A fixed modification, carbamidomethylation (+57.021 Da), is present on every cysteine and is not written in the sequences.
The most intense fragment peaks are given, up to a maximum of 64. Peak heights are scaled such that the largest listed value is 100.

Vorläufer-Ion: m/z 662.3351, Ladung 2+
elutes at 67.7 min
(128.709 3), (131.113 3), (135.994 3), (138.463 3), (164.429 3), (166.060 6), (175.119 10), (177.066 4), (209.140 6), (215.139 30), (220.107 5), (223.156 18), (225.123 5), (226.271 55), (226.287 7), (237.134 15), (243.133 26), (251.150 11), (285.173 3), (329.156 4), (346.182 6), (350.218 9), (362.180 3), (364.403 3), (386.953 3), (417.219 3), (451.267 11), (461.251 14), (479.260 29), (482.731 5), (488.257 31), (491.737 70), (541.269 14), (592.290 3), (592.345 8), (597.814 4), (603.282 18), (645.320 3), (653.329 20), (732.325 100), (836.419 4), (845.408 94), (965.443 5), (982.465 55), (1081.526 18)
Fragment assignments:
m/z 175.119: y1
m/z 346.182: y3
m/z 417.219: y4
m/z 488.257: y5
m/z 603.282: y6
m/z 732.325: y7
m/z 845.408: y8
m/z 982.465: y9
m/z 491.737: y9(2+)
m/z 1081.526: y10
m/z 541.269: y10(2+)
m/z 597.814: y11(2+)
m/z 243.133: b2
m/z 479.260: b4
m/z 592.345: b5
m/z 836.419: b7
m/z 329.156: y3-NH3
m/z 965.443: y9-NH3
m/z 482.731: y9-H2O(2+)
m/z 225.123: b2-H2O
m/z 461.251: b4-H2O
m/z 215.139: a2
m/z 451.267: a4
m/z 653.329: prec-H2O(2+)
m/z 209.140: int. VH-CO
m/z 223.156: int. HI-CO
m/z 237.134: int. VH
m/z 251.150: int. HI
m/z 350.218: int. IVH
Matches: {"EIVHIEDAAGNR": "near certain"}
Calculated monoisotopic mass: 1322.6579 Da
Error: -1.7 ppm
Explained intensity: 85%
Bond coverage: 10 of 11
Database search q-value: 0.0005
Species: Chlamydomonas reinhardtii
Neutral mass: 1322.656 Da
Specificity: one end was not made by the enzyme
Stretches of unproven order: G10-N11

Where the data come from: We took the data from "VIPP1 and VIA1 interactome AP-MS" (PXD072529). Species listed for the study: Synechocystis sp. PCC 6803 and Chlamydomonas reinhardtii. Recorded for this sample: extract: co-immunoprecipitation eluate, in-gel trypsin digest. Digestion protease: trypsin. Fragmentation type: HCD.